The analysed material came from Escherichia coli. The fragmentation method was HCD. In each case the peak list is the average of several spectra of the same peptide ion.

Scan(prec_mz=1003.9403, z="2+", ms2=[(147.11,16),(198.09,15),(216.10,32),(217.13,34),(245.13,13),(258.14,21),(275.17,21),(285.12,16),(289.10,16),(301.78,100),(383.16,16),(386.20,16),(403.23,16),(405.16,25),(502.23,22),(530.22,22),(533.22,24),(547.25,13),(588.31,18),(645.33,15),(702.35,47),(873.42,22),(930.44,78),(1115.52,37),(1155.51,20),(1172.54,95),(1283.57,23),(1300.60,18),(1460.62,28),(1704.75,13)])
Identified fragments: 147.11 y1, 275.17 y2, 403.23 y3, 588.31 y5, 645.33 y6, 702.35 y7, 873.42 y9, 930.44 y10, 1115.52 y12, 1172.54 y13, 1300.60 y14, 1460.62 y15, 1704.75 y17, 216.10 b2, 547.25 b5, 258.14 y2-NH3, 386.20 y3-NH3, 1155.51 y13-NH3, 1283.57 y14-NH3, 198.09 b2-H2O, 285.12 b3-H2O, 383.16 b4-NH3, 530.22 b5-NH3, 217.13 int(PF-CO), 245.13 int(PF), 289.10 int(C(+57.02)Q), 405.16 int(PFC(+57.02)), 533.22 int(PFC(+57.02)Q)
Assignment: QSSPFC(+57.02)QGGQGGNGGGQQQK [99%]
Modified residues: carbamidomethylation on C6
Formula: C79H123N29O31S
Theoretical neutral mass: 2005.8660 Da
Explained intensity: 86%
Bond coverage: 14 of 19
Residues whose order the peaks leave open: Q1-S2, P4-F5, G9-Q10, G12-N13, G16-Q17